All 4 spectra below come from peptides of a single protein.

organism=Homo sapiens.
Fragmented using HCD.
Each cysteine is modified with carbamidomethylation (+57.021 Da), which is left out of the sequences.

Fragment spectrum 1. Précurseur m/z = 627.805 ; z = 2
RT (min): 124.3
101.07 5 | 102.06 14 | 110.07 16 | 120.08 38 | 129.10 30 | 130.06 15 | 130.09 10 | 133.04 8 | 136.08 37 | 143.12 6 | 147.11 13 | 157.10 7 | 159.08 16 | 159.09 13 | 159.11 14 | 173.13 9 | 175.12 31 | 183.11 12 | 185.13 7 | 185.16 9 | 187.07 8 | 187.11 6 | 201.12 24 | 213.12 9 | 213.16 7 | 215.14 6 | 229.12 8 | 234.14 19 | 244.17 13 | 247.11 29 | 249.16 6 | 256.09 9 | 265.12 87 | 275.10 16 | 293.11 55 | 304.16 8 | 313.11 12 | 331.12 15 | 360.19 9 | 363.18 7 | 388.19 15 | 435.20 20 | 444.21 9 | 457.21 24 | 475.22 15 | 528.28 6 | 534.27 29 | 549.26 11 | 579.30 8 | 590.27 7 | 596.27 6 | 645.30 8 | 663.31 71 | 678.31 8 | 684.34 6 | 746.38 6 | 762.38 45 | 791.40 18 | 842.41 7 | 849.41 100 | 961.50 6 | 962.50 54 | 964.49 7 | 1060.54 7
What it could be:
  EYLSVEVMER (near certain)
Fragment matches:
a1: 102.06
immonium Y: 136.08
internal SV-CO: 159.11
internal LS-CO: 173.13
y1: 175.12
internal LS-H2O: 183.11
internal SV: 187.11
internal LS: 201.12
internal VE: 229.12
a2: 265.12
b2-H2O: 275.10
b2: 293.11
y2: 304.16
b3-H2O: 388.19
y3: 435.20
b4-H2O: 475.22
y4: 534.27
y5-H2O: 645.30
y5: 663.31
y6: 762.38
y7: 849.41
y8: 962.50

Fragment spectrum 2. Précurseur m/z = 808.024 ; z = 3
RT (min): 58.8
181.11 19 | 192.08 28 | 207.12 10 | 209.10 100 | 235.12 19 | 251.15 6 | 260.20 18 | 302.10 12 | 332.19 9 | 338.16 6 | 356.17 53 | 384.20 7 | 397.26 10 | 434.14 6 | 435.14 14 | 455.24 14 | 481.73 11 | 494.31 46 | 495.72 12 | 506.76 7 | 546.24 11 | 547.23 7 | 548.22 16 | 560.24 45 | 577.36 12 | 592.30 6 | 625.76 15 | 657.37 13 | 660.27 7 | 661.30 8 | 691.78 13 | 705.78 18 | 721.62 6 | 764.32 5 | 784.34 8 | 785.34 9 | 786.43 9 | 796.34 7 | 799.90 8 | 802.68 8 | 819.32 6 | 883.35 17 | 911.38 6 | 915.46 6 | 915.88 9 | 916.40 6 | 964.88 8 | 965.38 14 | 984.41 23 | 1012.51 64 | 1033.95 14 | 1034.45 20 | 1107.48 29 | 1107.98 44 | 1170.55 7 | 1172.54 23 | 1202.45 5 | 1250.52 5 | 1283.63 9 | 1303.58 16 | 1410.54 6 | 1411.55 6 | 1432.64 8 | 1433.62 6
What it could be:
  AHFVHCTHEMCPEEYPHLK (near certain)
Fragment matches:
a2: 181.11
internal PH-CO: 207.12
b2: 209.10
internal PH: 235.12
internal HL: 251.15
y2: 260.20
b3-H2O: 338.16
b3: 356.17
internal HFV: 384.20
y3: 397.26
b4: 455.24
y4: 494.31
b8^2: 495.72
y8^2: 506.76
b9^2: 560.24
b5: 592.30
b10^2: 625.76
y5: 657.37
b11^2: 705.78
y18^3: 784.34
y12^2: 785.34
b14^2: 883.35
y7: 915.46
y14^2: 915.88
b15^2: 964.88
b15^2 13C: 965.38
y15^2: 984.41
y8: 1012.51
y16^2: 1033.95
y16^2 13C: 1034.45
y17^2: 1107.48
y17^2 13C: 1107.98
y9: 1172.54
b10: 1250.52
y10: 1303.58
y11: 1432.64

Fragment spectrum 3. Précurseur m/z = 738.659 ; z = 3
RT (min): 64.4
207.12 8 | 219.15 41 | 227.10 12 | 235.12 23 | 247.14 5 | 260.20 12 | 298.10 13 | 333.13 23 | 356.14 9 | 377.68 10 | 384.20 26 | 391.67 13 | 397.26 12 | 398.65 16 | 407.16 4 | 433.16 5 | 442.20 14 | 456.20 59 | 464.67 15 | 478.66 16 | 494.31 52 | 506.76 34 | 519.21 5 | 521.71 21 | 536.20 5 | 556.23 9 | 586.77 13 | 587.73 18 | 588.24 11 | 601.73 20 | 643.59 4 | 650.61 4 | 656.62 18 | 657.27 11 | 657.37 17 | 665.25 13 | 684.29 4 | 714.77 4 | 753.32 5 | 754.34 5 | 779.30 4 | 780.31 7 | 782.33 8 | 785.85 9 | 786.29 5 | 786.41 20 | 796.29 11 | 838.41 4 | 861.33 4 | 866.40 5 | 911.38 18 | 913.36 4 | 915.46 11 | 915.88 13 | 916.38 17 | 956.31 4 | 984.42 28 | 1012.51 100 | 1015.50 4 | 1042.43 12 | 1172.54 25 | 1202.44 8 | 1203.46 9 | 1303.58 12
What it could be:
  FVHCTHEMCPEEYPHLK (near certain)
Fragment matches:
internal PH-CO: 207.12
a2: 219.15
internal PE: 227.10
internal PH: 235.12
b2: 247.14
y2: 260.20
internal HC: 298.10
internal PEE: 356.14
b3: 384.20
b6^2: 391.67
y3: 397.26
b7^2: 456.20
y4: 494.31
y8^2: 506.76
internal PEEY: 519.21
b8^2: 521.71
internal HCTH: 536.20
y9^2: 586.77
b9^2: 601.73
y5: 657.37
b11^2: 714.77
internal PEEYPH: 753.32
b12^2: 779.30
b6: 782.33
y6: 786.41
b7: 911.38
y7: 915.46
y14^2: 915.88
y14^2 13C: 916.38
y15^2: 984.42
y8: 1012.51
b8: 1042.43
y9: 1172.54
b9: 1202.44
b9 13C: 1203.46
y10: 1303.58

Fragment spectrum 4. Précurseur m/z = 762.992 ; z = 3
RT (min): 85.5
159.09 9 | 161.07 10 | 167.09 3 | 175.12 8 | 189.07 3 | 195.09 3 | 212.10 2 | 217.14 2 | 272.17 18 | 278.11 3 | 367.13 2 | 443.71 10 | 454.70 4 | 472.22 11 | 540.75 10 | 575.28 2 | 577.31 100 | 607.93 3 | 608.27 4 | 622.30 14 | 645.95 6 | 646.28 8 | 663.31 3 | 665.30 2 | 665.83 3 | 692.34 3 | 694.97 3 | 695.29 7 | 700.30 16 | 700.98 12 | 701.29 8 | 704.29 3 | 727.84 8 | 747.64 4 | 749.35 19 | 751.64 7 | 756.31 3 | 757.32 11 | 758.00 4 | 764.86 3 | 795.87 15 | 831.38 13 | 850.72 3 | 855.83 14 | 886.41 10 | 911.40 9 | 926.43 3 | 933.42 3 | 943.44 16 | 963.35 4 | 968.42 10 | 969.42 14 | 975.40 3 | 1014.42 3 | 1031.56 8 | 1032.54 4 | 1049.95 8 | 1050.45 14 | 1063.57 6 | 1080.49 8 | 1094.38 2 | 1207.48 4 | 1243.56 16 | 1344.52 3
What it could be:
  GMYNCAHEMLHGHGDPSFAR (near certain)
Fragment matches:
a2: 161.07
internal HG-CO: 167.09
y1: 175.12
b2: 189.07
internal HG: 195.09
internal YN: 278.11
internal GHGD: 367.13
y8^2: 443.71
y9^2: 472.22
y10^2: 540.75
y5: 577.31
y17^3: 645.95
y6: 692.34
y18^3: 700.30
y7: 749.35
precursor-NH3^3: 757.32
y14^2: 795.87
y15^2: 831.38
b15^2: 855.83
y8: 886.41
y16^2: 911.40
y9: 943.44
b8: 963.35
y17^2: 968.42
y18^2: 1049.95
y18^2 13C: 1050.45
y10: 1080.49
b9: 1094.38
b11: 1344.52

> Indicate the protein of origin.
Nck-associated protein 1-like (NCKAP1L, P55160).

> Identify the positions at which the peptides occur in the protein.
GMYNCAHEMLHGHGDPSFAR (156-175), EYLSVEVMER (249-258), AHFVHCTHEMCPEEYPHLK (573-591), FVHCTHEMCPEEYPHLK (575-591).

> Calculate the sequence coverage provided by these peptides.
4%, that is 49 of 1127 residues.